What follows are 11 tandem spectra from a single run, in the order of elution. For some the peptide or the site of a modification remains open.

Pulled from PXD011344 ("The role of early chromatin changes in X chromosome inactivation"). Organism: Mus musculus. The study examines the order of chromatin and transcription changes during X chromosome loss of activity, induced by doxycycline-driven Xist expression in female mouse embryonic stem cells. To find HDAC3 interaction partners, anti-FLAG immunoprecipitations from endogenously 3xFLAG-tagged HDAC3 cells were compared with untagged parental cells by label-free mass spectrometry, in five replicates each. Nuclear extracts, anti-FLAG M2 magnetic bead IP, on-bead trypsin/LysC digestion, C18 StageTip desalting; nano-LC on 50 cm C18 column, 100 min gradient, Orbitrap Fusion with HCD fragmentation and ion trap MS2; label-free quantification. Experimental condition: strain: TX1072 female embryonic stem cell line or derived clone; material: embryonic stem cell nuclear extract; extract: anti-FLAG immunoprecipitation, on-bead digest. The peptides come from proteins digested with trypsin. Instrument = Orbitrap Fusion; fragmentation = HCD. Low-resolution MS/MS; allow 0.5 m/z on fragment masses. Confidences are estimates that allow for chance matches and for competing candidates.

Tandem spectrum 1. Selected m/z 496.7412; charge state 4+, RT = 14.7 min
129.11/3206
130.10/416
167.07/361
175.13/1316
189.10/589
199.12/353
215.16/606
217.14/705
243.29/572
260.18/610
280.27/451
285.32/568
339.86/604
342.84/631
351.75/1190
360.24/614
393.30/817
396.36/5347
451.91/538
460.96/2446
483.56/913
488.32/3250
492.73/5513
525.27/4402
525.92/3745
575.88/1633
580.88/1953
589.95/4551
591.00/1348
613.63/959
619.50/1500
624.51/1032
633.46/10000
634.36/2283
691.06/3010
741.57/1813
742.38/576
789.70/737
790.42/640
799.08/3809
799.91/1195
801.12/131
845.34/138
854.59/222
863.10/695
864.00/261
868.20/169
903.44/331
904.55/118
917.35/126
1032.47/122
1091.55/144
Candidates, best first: {"KMDQPSGRSFMQVLCEK": "98%"}
Chemical formula: C83H138N24O26S3
Calculated mass: 1982.9376 Da
Precursor error: -1.0 ppm
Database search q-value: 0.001
Species: Mus musculus
Ion assignments: 129.11 y1-H2O, 260.18 b2, 360.24 y6^2, 575.88 y15^3, 613.63 b16^3 or y16-H2O^3, 619.50 y16^3, 624.51 b11-H2O^2, 633.46 b11^2, 741.57 y13^2, 863.10 y15^2

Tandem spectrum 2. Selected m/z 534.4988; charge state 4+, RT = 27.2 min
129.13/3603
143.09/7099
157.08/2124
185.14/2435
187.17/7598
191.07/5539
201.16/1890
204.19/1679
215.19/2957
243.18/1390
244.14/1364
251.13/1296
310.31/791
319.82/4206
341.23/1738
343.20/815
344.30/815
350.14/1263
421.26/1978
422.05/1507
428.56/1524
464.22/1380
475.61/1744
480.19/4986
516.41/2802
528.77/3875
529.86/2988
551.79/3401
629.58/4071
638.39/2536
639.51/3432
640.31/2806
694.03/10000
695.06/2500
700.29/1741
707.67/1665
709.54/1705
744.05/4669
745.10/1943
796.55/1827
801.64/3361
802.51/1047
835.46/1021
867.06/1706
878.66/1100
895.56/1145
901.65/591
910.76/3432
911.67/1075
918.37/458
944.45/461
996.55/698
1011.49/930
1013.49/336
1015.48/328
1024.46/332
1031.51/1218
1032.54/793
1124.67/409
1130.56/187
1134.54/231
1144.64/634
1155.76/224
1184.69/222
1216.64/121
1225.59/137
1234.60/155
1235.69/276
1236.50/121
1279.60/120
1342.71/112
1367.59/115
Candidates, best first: {"SMPSMGYM[+15.9949]THTVSAPSLHGK": "80%", "SMPSM[+15.9949]GYMTHTVSAPSLHGK": "15%"}
Species: Mus musculus
Ion assignments under the best match: 129.13 y1-H2O, 191.07 a2, 201.16 b2-H2O, 204.19 y2, 319.82 y6^2, 341.23 y3, 638.39 y6, 709.54 y7, 796.55 y8, 801.64 y15^2, 867.06 y16^2, 895.56 y9, 901.65 y17-H2O^2, 910.76 y17^2, 996.55 y10, 1015.48 y19-H2O^2, 1024.46 y19^2, 1234.60 y12

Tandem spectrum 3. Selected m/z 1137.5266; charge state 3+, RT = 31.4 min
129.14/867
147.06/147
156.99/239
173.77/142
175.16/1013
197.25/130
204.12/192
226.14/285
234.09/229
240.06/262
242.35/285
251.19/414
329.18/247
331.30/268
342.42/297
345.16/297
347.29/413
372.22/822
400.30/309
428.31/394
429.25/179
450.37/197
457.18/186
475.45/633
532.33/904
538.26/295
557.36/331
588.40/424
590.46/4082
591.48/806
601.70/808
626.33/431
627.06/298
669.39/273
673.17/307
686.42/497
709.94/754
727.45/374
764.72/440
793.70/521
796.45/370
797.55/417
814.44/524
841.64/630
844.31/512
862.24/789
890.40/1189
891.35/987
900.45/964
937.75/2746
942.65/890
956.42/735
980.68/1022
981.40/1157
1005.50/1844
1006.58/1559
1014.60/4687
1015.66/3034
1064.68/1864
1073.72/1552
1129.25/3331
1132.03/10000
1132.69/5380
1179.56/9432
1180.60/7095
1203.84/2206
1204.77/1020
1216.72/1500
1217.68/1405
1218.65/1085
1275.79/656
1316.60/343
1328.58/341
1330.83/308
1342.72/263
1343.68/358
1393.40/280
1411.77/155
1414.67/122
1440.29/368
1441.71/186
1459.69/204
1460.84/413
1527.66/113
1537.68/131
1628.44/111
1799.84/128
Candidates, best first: {"RGWPETYDMNASEPKTESETTTPGGRPPYR": "90%"}
Chemical formula: C146H220N42O51S
Calculated mass: 3409.5633 Da
Precursor error: -1.6 ppm
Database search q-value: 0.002
Species: Mus musculus
Ion assignments: 129.14 a1, 175.16 y1, 372.22 a3, 400.30 b3, 532.33 y4, 601.70 y11^2, 626.33 b5, 709.94 y13^2, 890.40 b7, 937.75 y17^2, 1005.50 b8, 1073.72 b29-H2O^3, 1129.25 y21-H2O^2, 1203.84 y22^2, 1342.72 y24^2, 1393.40 y25^2, 1440.29 b26^2, 1537.68 b13

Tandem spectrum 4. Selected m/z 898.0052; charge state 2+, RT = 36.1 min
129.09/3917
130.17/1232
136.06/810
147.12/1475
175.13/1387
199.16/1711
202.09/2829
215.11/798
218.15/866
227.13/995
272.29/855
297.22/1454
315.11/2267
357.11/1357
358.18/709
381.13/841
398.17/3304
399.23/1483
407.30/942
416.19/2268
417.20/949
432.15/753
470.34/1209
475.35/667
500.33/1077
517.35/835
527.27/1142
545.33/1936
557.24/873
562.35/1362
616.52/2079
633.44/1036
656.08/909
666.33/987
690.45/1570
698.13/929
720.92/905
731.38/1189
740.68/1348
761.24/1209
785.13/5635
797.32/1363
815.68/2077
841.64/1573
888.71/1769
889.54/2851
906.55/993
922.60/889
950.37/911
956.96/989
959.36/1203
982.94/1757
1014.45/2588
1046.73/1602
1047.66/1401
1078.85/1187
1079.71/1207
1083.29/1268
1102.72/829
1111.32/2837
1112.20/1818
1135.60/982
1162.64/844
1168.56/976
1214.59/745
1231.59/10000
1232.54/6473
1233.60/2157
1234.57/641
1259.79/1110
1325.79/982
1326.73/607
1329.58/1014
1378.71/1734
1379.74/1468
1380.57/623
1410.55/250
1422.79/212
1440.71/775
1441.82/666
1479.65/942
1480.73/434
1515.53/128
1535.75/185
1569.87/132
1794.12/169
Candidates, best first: {"LIKDYQQKEIEFLK": "99%"}
Chemical formula: C84H135N19O24
Calculated mass: 1793.9927 Da
Precursor error: +1.7 ppm
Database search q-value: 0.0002
Species: Mus musculus
Ion assignments: 129.09 y1-H2O, 136.06 imm(Y), 147.12 y1, 199.16 a2, 227.13 b2, 407.30 y3, 470.34 b4, 616.52 b5-NH3, 633.44 b5, 720.92 y11^2, 761.24 b6, 785.13 y12^2, 841.64 y13^2, 906.55 y7, 1162.64 y9, 1259.79 b10, 1325.79 y10, 1326.73 y10 13C, 1422.79 y11-H2O, 1440.71 y11, 1441.82 y11 13C, 1535.75 b12

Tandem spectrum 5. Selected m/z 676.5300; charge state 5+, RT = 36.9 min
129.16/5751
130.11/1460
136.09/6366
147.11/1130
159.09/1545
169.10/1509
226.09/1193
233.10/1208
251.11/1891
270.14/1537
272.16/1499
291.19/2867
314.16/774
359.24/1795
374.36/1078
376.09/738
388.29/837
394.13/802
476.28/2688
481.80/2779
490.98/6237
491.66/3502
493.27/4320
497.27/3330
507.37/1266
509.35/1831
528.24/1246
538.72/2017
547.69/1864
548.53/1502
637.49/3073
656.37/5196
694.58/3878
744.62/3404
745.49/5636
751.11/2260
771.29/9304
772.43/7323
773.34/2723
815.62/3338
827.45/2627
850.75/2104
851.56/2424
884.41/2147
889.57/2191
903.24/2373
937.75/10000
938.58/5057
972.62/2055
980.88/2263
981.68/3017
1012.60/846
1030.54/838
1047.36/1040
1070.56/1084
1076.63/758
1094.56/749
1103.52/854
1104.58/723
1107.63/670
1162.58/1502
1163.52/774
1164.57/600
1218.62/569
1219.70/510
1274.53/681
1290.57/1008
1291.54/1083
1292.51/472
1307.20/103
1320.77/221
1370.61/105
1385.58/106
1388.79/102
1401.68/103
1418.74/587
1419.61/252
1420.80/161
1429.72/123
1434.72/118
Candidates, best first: {"QGLLDKHGKPTDNTPATWKQDYIDYSDSGK": "90%"}
Chemical formula: C148H224N40O51
Calculated mass: 3377.6164 Da
Precursor error: -0.8 ppm
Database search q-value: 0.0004
Species: Mus musculus
Ion assignments: 129.16 y1-H2O, 136.09 imm(Y), 147.11 y1, 159.09 imm(W), 169.10 b2-NH3, 291.19 y3, 394.13 b4-H2O, 476.28 y5-NH3, 493.27 y5, 509.35 b5-H2O, 637.49 b6-H2O, 656.37 y6, 771.29 y7, 884.41 y8, 937.75 y16^2, 980.88 b18^2, 1030.54 y9-NH3 or b27^3, 1047.36 y9, 1162.58 y10, 1163.52 y10 13C, 1290.57 y11, 1418.74 y12, 1419.61 y12 13C

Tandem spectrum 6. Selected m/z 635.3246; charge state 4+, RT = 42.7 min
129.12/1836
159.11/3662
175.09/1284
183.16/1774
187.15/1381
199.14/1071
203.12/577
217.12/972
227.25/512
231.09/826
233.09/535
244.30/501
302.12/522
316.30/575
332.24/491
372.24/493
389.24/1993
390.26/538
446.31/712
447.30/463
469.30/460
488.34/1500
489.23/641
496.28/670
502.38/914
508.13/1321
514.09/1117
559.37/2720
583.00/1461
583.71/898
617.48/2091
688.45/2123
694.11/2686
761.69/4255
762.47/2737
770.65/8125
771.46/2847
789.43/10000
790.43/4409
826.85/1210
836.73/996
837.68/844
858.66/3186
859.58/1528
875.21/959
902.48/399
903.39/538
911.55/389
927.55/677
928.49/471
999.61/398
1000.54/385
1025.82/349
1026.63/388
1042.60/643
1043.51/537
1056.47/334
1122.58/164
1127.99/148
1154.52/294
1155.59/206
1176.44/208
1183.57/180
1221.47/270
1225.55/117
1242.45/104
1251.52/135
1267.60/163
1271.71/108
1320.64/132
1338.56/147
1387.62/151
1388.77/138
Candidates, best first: {"SSSNAHVEDKVLASNPITEAVGNAK": "99%"}
Chemical formula: C106H176N32O40
Calculated mass: 2537.2722 Da
Precursor error: -1.1 ppm
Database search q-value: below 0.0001
Species: Mus musculus
Ion assignments: 129.12 y1-H2O, 175.09 b2, 332.24 y3, 372.24 y4-NH3, 389.24 y4, 390.26 y4 13C, 488.34 y5, 489.23 y5 13C, 514.09 b15^3, 559.37 y6, 688.45 y7, 761.69 b15-H2O^2, 770.65 b15^2, 789.43 y8, 790.43 y8 13C, 902.48 y9, 927.55 b9, 999.61 y10, 1154.52 b11, 1155.59 b11 13C, 1267.60 b12, 1271.71 y13

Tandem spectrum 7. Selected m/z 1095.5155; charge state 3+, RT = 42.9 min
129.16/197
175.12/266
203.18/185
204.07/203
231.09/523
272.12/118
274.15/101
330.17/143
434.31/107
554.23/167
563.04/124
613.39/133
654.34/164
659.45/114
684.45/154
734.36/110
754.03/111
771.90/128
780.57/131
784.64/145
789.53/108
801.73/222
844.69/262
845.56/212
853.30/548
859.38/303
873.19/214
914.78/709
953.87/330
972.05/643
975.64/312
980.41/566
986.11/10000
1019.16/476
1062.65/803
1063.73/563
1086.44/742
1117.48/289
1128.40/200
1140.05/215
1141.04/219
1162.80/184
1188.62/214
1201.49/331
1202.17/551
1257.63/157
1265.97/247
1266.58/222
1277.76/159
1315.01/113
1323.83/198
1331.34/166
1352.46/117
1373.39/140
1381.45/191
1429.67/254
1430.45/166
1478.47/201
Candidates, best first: {"TEVPPDDEPAYCPRPVYQYKPYQSSQAR": "90%"}
Chemical formula: C146H214N38O47S
Calculated mass: 3283.5244 Da
Precursor error: +0.1 ppm
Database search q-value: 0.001
Species: Mus musculus
Ion assignments: 175.12 y1, 231.09 b2, 801.73 y20^3, 844.69 y21^3, 975.64 y16-H2O^2, 980.41 b9, 986.11 y25^3, 1019.16 y26^3, 1117.48 y18^2, 1201.49 y20^2, 1265.97 y21^2, 1429.67 y24^2, 1478.47 y25^2

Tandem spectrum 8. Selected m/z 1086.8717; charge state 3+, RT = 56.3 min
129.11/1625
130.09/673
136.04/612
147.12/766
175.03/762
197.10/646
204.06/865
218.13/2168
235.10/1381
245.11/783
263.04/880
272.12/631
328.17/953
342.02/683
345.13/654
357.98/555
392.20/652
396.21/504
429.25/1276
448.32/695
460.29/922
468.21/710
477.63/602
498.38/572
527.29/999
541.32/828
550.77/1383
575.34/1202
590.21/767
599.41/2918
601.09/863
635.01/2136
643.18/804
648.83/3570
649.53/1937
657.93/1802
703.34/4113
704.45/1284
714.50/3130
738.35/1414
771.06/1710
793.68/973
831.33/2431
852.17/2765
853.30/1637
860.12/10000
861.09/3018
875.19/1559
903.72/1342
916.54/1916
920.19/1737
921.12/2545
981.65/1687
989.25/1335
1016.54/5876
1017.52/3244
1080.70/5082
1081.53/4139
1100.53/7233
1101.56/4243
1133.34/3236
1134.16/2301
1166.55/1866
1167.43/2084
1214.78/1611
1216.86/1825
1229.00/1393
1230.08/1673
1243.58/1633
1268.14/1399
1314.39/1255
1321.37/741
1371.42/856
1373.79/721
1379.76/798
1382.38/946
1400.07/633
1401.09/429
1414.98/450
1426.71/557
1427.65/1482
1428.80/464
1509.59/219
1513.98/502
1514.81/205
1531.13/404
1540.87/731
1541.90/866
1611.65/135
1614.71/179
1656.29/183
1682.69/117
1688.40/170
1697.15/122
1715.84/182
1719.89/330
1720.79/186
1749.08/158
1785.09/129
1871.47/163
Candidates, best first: {"YVESPRVPGDPVMIPFGEGSKPSEPSATEAK": "99%"}
Chemical formula: C144H224N36O48S
Calculated mass: 3257.5914 Da
Precursor error: +0.6 ppm
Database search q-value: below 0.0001
Species: Mus musculus
Ion assignments: 129.11 y1-H2O, 147.12 y1, 218.13 y2, 235.10 a2, 245.11 b2-H2O, 263.04 b2, 392.20 b3, 448.32 y4, 460.29 y9^2, 541.32 y16^3, 550.77 b10^2, 599.41 b11^2, 648.83 b12^2, 703.34 y7, 704.45 y7 13C, 714.50 b13^2, 771.06 b14^2, 831.33 b7, 860.12 y17^2, 916.54 y18^2, 1016.54 y10, 1017.52 y10 13C, 1100.53 b10, 1101.56 b10 13C, 1166.55 y23^2, 1214.78 y24^2, 1427.65 b13, 1428.80 b13 13C, 1540.87 b14, 1541.90 b14 13C

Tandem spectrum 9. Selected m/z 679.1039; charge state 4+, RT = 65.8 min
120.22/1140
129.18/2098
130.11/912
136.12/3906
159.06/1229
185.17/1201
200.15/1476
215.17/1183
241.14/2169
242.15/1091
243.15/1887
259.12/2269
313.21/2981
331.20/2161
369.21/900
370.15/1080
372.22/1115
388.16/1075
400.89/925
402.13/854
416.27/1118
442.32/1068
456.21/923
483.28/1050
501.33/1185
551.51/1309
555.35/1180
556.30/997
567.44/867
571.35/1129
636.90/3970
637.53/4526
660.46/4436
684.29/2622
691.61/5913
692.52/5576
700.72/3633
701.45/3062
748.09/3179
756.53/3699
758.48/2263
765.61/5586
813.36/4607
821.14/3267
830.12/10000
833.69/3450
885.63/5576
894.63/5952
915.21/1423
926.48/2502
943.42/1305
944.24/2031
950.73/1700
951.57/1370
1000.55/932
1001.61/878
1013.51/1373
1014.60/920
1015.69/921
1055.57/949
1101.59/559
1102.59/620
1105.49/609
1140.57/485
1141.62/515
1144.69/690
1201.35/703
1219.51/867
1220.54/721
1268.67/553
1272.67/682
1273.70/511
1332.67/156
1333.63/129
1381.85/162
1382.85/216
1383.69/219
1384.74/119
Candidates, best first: {"KYFQNFGYGNIIQDDHIPFLRK": "99%"}
Chemical formula: C128H185N33O33
Calculated mass: 2712.3813 Da
Precursor error: +1.9 ppm
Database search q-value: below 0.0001
Species: Mus musculus
Ion assignments: 120.22 imm(F), 129.18 y1-H2O, 136.12 imm(Y), 416.27 y3, 567.44 b4, 660.46 y5, 691.61 y11^2, 748.09 y12^2, 833.69 y14^2, 885.63 b7, 915.21 y15^2, 943.42 y16^2, 1105.49 b9, 1140.57 y9, 1201.35 b10-H2O, 1219.51 b10, 1220.54 b10 13C, 1268.67 y10, 1332.67 b11, 1333.63 b11 13C, 1381.85 y11

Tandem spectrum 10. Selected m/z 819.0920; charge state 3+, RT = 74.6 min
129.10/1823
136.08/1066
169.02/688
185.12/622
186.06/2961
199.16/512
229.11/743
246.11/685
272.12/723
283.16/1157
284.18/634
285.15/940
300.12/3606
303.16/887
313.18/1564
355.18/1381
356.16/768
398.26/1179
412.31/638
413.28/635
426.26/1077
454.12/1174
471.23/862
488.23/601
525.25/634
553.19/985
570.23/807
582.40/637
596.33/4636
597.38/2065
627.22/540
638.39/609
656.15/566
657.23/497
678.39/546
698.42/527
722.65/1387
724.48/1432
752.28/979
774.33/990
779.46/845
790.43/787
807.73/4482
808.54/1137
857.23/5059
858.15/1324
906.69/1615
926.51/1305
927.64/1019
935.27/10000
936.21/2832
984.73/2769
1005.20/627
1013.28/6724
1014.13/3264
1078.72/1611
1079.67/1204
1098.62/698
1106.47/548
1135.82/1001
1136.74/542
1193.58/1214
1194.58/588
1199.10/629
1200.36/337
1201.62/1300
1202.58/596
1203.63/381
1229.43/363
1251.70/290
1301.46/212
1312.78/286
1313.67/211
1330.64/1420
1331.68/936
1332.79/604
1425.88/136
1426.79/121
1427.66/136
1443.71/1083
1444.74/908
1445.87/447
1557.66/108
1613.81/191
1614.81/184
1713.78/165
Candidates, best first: {"ANNMGVGVVGIIECNFLKPTHNK": "99%"}
Chemical formula: C107H175N31O31S2
Calculated mass: 2454.2512 Da
Precursor error: +1.2 ppm
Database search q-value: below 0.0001
Species: Mus musculus
Ion assignments: 129.10 y1-H2O, 169.02 b2-NH3, 186.06 b2, 272.12 a3, 283.16 b3-NH3, 300.12 b3, 398.26 y3, 471.23 b5-NH3, 488.23 b5, 570.23 b6-NH3, 596.33 y5, 597.38 y5 13C, 627.22 b7-NH3, 722.65 y12^2, 724.48 y6, 807.73 y14^2, 857.23 y15^2, 906.69 y16^2, 935.27 y17^2, 984.73 y18^2, 1013.28 y19^2, 1078.72 y20^2, 1098.62 y9, 1135.82 y21^2, 1201.62 y10, 1202.58 y10 13C, 1330.64 y11, 1331.68 y11 13C, 1443.71 y12, 1444.74 y12 13C, 1613.81 y14, 1614.81 y14 13C

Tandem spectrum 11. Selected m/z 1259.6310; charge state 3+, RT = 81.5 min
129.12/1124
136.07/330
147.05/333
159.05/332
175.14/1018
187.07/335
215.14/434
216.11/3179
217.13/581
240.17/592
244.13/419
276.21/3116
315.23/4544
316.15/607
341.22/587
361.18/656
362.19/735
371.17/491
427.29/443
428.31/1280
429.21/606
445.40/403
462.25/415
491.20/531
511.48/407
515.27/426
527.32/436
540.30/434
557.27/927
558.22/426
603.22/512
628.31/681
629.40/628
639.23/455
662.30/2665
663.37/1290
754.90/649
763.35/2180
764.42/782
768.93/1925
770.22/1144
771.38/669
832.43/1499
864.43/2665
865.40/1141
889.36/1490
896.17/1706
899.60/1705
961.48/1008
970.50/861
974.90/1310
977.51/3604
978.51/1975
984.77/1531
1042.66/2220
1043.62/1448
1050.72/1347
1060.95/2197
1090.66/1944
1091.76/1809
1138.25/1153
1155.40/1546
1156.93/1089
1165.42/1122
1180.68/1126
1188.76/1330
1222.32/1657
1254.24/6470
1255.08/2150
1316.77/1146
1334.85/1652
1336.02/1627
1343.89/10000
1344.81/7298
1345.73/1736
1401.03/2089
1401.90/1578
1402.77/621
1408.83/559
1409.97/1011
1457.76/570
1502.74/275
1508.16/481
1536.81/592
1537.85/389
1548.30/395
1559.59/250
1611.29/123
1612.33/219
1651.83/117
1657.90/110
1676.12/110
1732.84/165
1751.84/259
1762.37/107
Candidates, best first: {"SQVIEKFEALDIEKAEHMETNMLILTTPSSDTR": "99%"}
Chemical formula: C162H266N42O57S2
Calculated mass: 3775.8648 Da
Precursor error: +1.7 ppm
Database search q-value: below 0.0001
Ion assignments: 175.14 y1, 216.11 b2, 276.21 y2, 315.23 b3, 428.31 b4, 540.30 b5-NH3, 557.27 b5, 558.22 b5 13C, 662.30 y6, 663.37 y6 13C, 763.35 y7, 764.42 y7 13C, 832.43 b7, 864.43 y8, 865.40 y8 13C, 961.48 b8, 977.51 y9, 978.51 y9 13C, 984.77 b17^2, 1090.66 y10, 1138.25 y20^2, 1165.42 b20^2, 1222.32 b21^2, 1316.77 y23^2, 1334.85 y12, 1336.02 y12 13C, 1343.89 b23^2, 1401.03 b24^2, 1408.83 y25^2, 1502.74 b13, 1751.84 b31^2